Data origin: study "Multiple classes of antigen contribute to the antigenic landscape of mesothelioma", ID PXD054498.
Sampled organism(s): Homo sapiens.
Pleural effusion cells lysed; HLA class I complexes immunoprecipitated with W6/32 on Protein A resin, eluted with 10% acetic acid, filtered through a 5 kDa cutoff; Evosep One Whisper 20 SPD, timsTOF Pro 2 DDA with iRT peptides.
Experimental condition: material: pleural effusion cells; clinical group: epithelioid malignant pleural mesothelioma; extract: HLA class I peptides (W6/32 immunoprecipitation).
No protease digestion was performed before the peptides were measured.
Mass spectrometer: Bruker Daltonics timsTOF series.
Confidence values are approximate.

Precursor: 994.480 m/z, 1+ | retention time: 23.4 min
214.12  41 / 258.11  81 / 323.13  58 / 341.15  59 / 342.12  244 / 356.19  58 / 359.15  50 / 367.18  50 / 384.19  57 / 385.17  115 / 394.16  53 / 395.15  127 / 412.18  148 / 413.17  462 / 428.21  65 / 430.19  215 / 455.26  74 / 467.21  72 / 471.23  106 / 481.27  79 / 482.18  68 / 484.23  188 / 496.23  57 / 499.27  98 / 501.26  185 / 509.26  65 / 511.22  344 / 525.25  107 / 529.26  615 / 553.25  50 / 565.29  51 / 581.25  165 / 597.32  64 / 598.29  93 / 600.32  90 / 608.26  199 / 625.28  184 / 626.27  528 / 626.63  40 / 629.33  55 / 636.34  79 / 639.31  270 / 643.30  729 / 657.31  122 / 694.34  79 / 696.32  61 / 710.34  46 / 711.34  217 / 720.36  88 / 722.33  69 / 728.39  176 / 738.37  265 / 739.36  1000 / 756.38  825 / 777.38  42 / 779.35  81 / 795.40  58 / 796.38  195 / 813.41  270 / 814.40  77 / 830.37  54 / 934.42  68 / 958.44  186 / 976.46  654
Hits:
  QETAVNIGY [99%]
Modifications: none; Taxon: Homo sapiens; Measured neutral mass: 993.473 Da; Order not fixed by the main ion series: Q1-E2
Ions assigned: int VN (214.12), b2 (258.11), b3 (359.15), b4-18 (412.18), b4-17 (413.17), b4 (430.19), a5 (501.26), b5 (529.26), y5 (565.29), b6-18 (625.28), b6-17 (626.27), y6 (636.34), b6 (643.30), y7-17 (720.36), a7 (728.39), b7-18 (738.37), b7-17 (739.36), b7 (756.38), b8-18 (795.40), b8-17 (796.38), b8 (813.41), p-18 (976.46)